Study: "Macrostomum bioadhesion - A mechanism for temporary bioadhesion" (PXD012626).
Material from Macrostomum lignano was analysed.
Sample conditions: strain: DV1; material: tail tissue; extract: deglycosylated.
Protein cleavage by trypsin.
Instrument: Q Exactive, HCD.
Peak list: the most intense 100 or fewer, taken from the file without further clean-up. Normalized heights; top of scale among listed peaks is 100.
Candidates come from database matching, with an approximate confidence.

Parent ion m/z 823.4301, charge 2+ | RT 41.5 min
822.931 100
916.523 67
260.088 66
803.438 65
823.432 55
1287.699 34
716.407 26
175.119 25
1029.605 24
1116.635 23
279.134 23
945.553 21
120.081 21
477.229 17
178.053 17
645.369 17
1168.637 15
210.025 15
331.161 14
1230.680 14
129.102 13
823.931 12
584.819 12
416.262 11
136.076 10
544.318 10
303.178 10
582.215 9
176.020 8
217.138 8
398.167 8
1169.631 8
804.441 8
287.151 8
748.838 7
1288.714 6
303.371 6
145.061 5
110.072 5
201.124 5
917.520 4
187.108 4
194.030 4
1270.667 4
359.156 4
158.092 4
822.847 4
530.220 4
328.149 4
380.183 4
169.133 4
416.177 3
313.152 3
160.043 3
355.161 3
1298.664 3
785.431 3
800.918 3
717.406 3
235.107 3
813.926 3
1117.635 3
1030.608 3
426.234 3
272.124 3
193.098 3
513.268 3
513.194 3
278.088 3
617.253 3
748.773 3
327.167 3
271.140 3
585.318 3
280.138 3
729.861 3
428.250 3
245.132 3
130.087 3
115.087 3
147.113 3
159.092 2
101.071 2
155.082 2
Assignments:
y(1)+ +R: 175.12
y(2)+ +Q: 303.18
y(3)+ +L: 416.26
y(4)+ +Q: 544.32
y(5)+ +T: 645.37
y(6)+ +A: 716.41
y(7)+ +S: 803.44
y(8)+ +L: 916.52
y(9)+ +L: 1029.61
y(10)+ +S: 1116.64
y(11)+ +N: 1230.68
y(12)+ +G: 1287.70
b(2)+ +SG: 145.06
b(3)+ +D: 260.09
b(4)+ +V: 359.16
b(5)+ +G: 416.18
b(6)+ +N: 530.22
b(7)+ +S: 617.25
y(1)-NH3+: 158.09
y(7)-H2O+: 785.43
y(12)-NH3+: 1270.67
b(5)-H2O+: 398.17
b(6)-NH3+: 513.19
a(4)+: 331.16
prec++: 823.43
internal SL: 201.12
internal VGN: 271.14
internal GDV: 272.12
internal NSLL: 428.25
imm Q: 101.07
y(6)+ isotope: 717.41
y(7)+ isotope: 804.44
prec++ isotope: 823.93
y(8)+ isotope: 917.52
y(9)+ isotope: 1030.61
y(10)+ isotope: 1117.64
Rank 1: SGDVGNSLLSATQLQR
Posterior probability: 0.99
Alternative assignments: none
Mods: none
Formula: C67H116N22O26
Calculated monoisotopic mass: 1644.8431 Da
Order taken from the database: S1-G2